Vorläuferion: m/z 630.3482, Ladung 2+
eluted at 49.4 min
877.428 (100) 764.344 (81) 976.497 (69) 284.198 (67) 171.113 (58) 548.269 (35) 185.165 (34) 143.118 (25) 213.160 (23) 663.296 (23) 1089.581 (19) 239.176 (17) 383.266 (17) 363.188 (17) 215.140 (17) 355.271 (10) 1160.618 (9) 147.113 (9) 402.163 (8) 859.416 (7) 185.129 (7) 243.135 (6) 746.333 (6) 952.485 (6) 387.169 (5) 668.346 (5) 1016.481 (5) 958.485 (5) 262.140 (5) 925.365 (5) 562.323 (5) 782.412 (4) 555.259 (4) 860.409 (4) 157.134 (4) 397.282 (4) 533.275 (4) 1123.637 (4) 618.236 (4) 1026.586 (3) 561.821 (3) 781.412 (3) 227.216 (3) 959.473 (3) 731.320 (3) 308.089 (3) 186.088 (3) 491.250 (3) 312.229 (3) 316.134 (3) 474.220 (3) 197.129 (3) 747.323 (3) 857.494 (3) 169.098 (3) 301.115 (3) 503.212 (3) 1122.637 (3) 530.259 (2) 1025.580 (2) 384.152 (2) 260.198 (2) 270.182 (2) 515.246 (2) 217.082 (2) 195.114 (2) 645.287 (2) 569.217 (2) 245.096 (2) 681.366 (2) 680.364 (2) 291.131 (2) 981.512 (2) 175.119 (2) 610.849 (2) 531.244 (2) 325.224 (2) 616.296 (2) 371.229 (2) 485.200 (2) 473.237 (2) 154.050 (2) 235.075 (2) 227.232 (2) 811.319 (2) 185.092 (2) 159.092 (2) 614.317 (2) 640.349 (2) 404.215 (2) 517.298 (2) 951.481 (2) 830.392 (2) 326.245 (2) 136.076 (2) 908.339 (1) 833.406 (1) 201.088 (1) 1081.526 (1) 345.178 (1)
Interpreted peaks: y1 +K = 147.11, y2 +D = 262.14, y3 +T = 363.19, y4 +Q = 491.25, y5 +G = 548.27, y6 +D = 663.30, y7 +T = 764.34, y8 +I = 877.43, y9 +V = 976.50, y10 +I = 1089.58, y11 +A = 1160.62, b2 +VA = 171.11, b3 +I = 284.20, b4 +V = 383.27, y3-H2O = 345.18, y4-H2O = 473.24, y4-NH3 = 474.22, y5-H2O = 530.26, y5-NH3 = 531.24, y6-H2O = 645.29, y7-H2O = 746.33, y7-NH3 = 747.32, y8-H2O = 859.42, y8-NH3 = 860.41, y9-H2O = 958.49, y9-NH3 = 959.47, a2 = 143.12, a4 = 355.27, int(AI-CO) = 157.13, int(AI) = 185.13, int(IV-CO) = 185.17, int(GQ) = 186.09, int(IT-H2O) = 197.13, int(IV) = 213.16, int(IT) = 215.14, int(TD) = 217.08, int(DGQ) = 301.12, int(IVI) = 326.25, int(AIVI) = 397.28, int(TDGQ) = 402.16
Putative peptide: VAIVITDGQTDK (99%)
Modified residues: none; Molecular formula: C54H94N14O20; Calculated mass: 1258.6769 Da; Intensity explained: 80%; Bonds covered: 11 of 11; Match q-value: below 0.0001; Neutral mass: 1258.682 Da; Order not fixed by the main ion series: none

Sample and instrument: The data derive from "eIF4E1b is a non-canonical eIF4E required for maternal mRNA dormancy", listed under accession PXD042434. The sample originates from Danio rerio. The proteins were cleaved with trypsin. Precursors were fragmented using HCD.